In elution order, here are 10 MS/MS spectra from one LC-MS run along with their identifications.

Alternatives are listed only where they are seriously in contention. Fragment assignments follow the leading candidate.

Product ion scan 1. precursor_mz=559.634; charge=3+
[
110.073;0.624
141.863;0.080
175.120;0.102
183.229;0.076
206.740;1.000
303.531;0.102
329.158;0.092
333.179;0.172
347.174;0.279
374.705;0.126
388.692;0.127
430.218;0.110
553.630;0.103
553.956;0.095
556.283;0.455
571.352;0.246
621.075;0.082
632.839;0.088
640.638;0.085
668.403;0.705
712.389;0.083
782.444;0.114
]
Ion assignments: [(110.073, "imm H"), (175.120, "y1"), (329.158, "b3"), (347.174, "b7^2+"), (388.692, "b8-H2O^2+"), (553.630, "p-H2O^3+"), (553.956, "p-NH3^3+"), (556.283, "b6"), (571.352, "y5"), (668.403, "y6"), (782.444, "y7")]
Possible sequences:
1. RGDVAGHTTNPPTVVR	highly likely
Intensity explained: 59% | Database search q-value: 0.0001

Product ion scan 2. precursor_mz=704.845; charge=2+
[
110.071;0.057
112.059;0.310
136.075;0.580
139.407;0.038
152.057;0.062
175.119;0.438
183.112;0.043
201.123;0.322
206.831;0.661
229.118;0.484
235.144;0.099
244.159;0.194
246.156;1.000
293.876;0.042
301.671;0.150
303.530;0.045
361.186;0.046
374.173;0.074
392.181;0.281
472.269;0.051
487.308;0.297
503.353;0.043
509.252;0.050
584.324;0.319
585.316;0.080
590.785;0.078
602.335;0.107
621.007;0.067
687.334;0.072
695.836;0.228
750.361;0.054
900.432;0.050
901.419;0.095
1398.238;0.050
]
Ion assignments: [(136.075, "imm Y"), (175.119, "y1"), (201.123, "a2"), (229.118, "b2"), (374.173, "b3-H2O"), (392.181, "b3"), (487.308, "y4"), (509.252, "y9^2+"), (584.324, "y5-H2O"), (585.316, "y5-NH3"), (590.785, "y10^2+"), (602.335, "y5"), (695.836, "p-H2O^2+"), (900.432, "y8-H2O"), (901.419, "y8-NH3")]
Possible sequences:
1. EVYVNSDDGRVR	highly likely
Intensity explained: 53% | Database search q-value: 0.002 | Protein: DNA-directed RNA polymerase subunit beta (PF1564, Q8U0M3)

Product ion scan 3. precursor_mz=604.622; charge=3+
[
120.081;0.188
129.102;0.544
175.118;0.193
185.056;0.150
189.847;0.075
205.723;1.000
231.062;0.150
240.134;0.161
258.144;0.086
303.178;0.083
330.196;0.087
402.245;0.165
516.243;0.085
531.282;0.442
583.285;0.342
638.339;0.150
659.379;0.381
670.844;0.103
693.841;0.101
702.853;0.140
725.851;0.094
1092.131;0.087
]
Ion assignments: [(120.081, "imm F"), (175.118, "y1"), (231.062, "b2"), (303.178, "y2"), (330.196, "y5^2+"), (402.245, "y3"), (531.282, "y4"), (583.285, "p-CH4SO^3+"), (659.379, "y5"), (725.851, "y11-H2O^2+")]
Possible sequences:
1. DDIEKEEFM(ox)KEVQR	highly likely
Intensity explained: 44% | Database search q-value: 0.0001 | Protein: DUF2067 domain-containing protein (PF0051, Q8U4N0)

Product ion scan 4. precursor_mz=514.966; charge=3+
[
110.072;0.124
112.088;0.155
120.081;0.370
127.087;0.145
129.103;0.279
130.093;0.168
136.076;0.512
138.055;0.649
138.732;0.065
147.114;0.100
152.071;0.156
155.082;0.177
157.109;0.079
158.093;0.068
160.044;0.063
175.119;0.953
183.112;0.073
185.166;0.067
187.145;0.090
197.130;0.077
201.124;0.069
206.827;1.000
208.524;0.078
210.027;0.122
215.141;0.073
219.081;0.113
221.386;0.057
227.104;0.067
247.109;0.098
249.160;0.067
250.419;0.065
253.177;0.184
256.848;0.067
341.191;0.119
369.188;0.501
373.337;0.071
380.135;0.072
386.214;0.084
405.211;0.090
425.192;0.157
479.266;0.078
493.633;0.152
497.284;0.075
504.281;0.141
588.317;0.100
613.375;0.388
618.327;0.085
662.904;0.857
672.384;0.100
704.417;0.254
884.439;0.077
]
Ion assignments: [(112.088, "imm R-NH3"), (155.082, "b2-CH4SO"), (157.109, "y1-H2O"), (158.093, "y1-NH3"), (175.119, "y1"), (219.081, "b2"), (493.633, "p-CH4SO^3+"), (504.281, "y4"), (613.375, "y10^2+"), (618.327, "y5"), (662.904, "y11^2+")]
Possible sequences:
1. AM(ox)VIRPKLNLSER	highly likely
Intensity explained: 32% | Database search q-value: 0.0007 | Protein: DNA-directed RNA polymerase subunit beta (PF1564, Q8U0M3)

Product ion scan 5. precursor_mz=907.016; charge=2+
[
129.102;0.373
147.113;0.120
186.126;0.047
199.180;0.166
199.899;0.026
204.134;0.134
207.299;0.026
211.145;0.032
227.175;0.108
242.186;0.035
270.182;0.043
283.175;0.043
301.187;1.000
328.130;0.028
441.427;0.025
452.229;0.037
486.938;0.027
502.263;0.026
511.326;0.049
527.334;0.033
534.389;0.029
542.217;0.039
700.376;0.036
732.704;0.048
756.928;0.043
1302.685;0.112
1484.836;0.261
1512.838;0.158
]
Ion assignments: [(129.102, "y1-H2O"), (147.113, "y1"), (186.126, "y2-H2O"), (199.180, "a2"), (204.134, "y2"), (211.145, "PL internal"), (227.175, "b2"), (283.175, "y3-H2O"), (301.187, "y3"), (511.326, "y5"), (700.376, "b12^2+"), (756.928, "b13^2+"), (1484.836, "a13"), (1512.838, "b13")]
Possible sequences:
1. LIEAYKRGELEPLPGK	highly likely
Intensity explained: 83% | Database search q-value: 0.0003

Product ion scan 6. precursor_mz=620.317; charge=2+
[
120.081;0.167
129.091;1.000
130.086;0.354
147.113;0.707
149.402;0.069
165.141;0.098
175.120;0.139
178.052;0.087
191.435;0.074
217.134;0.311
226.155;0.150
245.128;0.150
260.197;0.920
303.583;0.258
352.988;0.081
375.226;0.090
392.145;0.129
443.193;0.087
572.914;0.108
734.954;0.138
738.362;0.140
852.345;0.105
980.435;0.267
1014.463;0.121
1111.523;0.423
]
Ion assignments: [(120.081, "imm F"), (130.086, "y1-NH3"), (147.113, "y1"), (217.134, "PF-CO internal"), (226.155, "b2"), (245.128, "PF internal"), (260.197, "y2"), (375.226, "y3"), (392.145, "FED internal"), (738.362, "y6"), (980.435, "b8"), (1014.463, "y8"), (1111.523, "y9")]
Possible sequences:
1. KPFESFEDLK	almost certain
Intensity explained: 64% | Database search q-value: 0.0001 | Protein: DUF655 domain-containing protein (PFDSM3638_09365, A0A5C0XXH2)

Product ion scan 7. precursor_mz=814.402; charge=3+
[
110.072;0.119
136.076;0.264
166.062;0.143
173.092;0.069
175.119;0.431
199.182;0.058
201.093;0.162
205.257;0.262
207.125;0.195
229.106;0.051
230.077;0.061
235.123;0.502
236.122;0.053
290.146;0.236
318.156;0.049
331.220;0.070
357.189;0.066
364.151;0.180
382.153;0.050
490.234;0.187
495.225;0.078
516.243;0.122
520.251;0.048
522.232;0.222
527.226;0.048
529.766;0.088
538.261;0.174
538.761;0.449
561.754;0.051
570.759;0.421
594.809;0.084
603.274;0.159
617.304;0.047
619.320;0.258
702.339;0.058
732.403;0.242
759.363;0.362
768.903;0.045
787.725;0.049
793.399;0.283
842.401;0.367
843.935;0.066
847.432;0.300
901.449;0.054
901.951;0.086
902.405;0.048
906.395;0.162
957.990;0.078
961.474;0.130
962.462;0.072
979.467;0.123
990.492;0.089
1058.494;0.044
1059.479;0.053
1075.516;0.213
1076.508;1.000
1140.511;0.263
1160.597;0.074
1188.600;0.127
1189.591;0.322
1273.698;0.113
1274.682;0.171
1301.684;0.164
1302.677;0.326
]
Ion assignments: [(110.072, "imm H"), (136.076, "imm Y"), (175.119, "y1"), (201.093, "y3-H2O^2+"), (230.077, "DN internal"), (290.146, "y2"), (357.189, "b3"), (364.151, "AEY internal"), (382.153, "PHM(ox) internal"), (490.234, "y9-CH4SO^2+"), (516.243, "y4"), (520.251, "b4"), (522.232, "y9^2+"), (538.261, "b9^2+"), (538.761, "y10-CH4SO^2+"), (561.754, "y10-H2O^2+"), (570.759, "y10^2+"), (594.809, "b10^2+"), (603.274, "y5"), (619.320, "b5"), (702.339, "y6"), (732.403, "b6"), (759.363, "y7"), (842.401, "y8-CH4SO"), (847.432, "b7"), (906.395, "y8"), (961.474, "b8"), (1058.494, "b9-NH3"), (1075.516, "b9"), (1076.508, "y10-CH4SO"), (1140.511, "y10"), (1188.600, "b10"), (1189.591, "y11-CH4SO"), (1273.698, "a11"), (1301.684, "b11"), (1302.677, "y12-CH4SO")]
Possible sequences:
1. RAEYVIDNNLLPHM(ox)GVSPEDR	almost certain
Intensity explained: 73% | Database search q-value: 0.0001 | Protein: DNA-directed RNA polymerase subunit beta (PF1564, Q8U0M3)

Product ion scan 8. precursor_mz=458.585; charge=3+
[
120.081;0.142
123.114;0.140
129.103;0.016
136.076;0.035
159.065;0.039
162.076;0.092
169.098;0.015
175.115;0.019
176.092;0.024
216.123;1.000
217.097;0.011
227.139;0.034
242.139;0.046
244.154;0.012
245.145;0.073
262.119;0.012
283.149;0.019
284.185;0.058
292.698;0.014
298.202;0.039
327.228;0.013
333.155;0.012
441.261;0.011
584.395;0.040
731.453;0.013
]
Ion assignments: [(120.081, "imm F"), (136.076, "imm Y"), (262.119, "b2"), (284.185, "y5-NH3^2+"), (292.698, "y5^2+"), (333.155, "b3"), (584.395, "y5"), (731.453, "y6")]
Possible sequences:
1. FNAFYFPALKR	highly likely
Intensity explained: 17% | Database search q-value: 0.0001 | Protein: PUA domain-containing protein (PF0071, Q8U4L1)

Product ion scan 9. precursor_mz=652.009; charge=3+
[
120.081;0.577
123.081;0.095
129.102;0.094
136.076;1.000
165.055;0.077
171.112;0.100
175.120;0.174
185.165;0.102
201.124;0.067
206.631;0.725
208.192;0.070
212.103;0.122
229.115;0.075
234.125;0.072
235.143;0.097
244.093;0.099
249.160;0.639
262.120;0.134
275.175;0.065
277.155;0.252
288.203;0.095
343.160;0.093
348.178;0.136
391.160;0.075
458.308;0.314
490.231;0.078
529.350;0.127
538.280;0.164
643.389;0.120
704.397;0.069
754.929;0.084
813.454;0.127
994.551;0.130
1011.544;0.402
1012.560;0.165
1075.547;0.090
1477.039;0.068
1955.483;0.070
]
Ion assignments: [(120.081, "imm F"), (136.076, "imm Y"), (171.112, "GI internal"), (175.120, "y1"), (234.125, "NF-CO internal"), (244.093, "EN internal"), (249.160, "a2"), (262.120, "NF internal"), (277.155, "b2"), (288.203, "y2"), (343.160, "VEN internal"), (391.160, "ENF internal"), (458.308, "y4"), (490.231, "VENF internal"), (529.350, "y5"), (538.280, "y10^2+"), (643.389, "y6"), (813.454, "y8-CH4SO"), (1075.547, "y10")]
Possible sequences:
1. YLVENFLPTSM(ox)NAGILR	highly likely
Intensity explained: 61% | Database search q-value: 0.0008 | Protein: PUA domain-containing protein (PF0071, Q8U4L1)

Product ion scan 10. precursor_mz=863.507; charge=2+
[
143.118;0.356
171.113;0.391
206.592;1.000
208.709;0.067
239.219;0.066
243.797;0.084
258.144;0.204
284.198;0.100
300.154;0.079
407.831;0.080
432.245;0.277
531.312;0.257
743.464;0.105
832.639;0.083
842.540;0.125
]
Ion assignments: [(143.118, "a2"), (171.113, "b2"), (258.144, "y2-H2O"), (284.198, "b3"), (300.154, "GLE internal"), (432.245, "y4"), (531.312, "y5"), (743.464, "y7"), (842.540, "y8")]
Possible sequences:
1. AVLSGLEDVVLVVGVEK	highly likely
Intensity explained: 58% | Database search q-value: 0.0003

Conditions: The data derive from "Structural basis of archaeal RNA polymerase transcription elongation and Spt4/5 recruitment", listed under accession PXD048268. Sample origin: Pyrococcus furiosus. Peptides were produced with trypsin as the protease. Measured on Q Exactive HF.